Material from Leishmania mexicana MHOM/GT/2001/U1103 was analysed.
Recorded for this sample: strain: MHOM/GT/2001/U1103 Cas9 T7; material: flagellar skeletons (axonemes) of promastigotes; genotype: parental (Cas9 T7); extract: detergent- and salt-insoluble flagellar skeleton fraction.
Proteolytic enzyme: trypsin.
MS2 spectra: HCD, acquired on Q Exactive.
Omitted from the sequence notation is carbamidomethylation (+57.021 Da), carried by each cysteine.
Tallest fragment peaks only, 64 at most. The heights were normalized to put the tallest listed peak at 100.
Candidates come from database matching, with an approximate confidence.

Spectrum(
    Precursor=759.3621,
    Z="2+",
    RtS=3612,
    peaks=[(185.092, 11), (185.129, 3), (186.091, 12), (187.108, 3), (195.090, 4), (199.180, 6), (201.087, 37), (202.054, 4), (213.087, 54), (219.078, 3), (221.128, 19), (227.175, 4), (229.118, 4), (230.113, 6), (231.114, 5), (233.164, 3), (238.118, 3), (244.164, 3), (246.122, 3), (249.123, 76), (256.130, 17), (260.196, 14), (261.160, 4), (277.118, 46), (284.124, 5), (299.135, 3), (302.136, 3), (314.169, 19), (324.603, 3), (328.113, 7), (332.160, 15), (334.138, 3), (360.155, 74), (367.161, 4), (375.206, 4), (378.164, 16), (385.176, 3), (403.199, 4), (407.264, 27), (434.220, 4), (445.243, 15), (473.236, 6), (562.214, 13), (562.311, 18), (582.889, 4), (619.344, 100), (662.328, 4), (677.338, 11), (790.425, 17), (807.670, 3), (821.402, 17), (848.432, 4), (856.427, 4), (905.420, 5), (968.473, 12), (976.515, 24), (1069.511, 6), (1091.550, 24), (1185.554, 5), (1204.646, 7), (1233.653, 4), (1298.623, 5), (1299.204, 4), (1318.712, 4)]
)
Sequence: FETATFSDPDFLK, probability 0.99
Precursor mass error: +0.7 ppm
Intensity explained: 57%
Cleavages seen: 8 of 12
From protein: Dynein heavy chain (LMXM_33_3880, E9B5I1)
Protein positions: 3605-3617
Neutral mass: 1516.710 Da
Marked peaks: 260.196 (y2+) | 407.264 (y3+) | 619.344 (y5+) | 821.402 (y7+) | 968.473 (y8+) | 1069.511 (y9+) | 277.118 (b2+) | 378.164 (b3+) | 360.155 (b3-H2O+) | 249.123 (a2+) | 185.092 (internal DP-CO) | 213.087 (internal DP) | 233.164 (internal FL-CO) | 261.160 (internal FL) | 284.124 (internal ETA-H2O) | 302.136 (internal ETA) | 328.113 (internal DPD) | 473.236 (internal PDFL)